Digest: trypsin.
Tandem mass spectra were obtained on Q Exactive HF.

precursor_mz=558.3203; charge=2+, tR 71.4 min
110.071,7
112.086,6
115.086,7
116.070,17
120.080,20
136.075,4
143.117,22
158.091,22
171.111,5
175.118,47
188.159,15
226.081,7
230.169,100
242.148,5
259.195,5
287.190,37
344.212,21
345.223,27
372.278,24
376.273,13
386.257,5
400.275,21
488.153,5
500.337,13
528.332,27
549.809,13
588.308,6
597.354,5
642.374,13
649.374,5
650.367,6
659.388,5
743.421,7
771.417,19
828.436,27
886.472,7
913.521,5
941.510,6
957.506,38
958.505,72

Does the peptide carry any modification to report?
Yes. On the peptide: a TMT 6/10/11-plex tag on the N-terminus.

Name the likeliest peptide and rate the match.
(tmt)-GLQNEGIR - 0.99

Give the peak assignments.
175.118 y1, 345.223 y3, 588.308 y5, 287.190 b1, 400.275 b2, 528.332 b3, 642.374 b4, 771.417 b5, 828.436 b6, 158.091 y1-NH3, 259.195 a1, 372.278 a2, 500.337 a3, 743.421 a5, 549.809 precursor-NH3++, 143.117 GI-CO internal, 171.111 GI internal, 242.148 LQ internal, 112.086 R-NH3 immonium, 230.169 intact tag

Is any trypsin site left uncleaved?
None present.

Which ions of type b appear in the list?
b1, b2, b3, b4, b5 and b6.

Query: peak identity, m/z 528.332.
It is b3 at m/z 528.332: the first 3 residues (GLQ), charge 1+.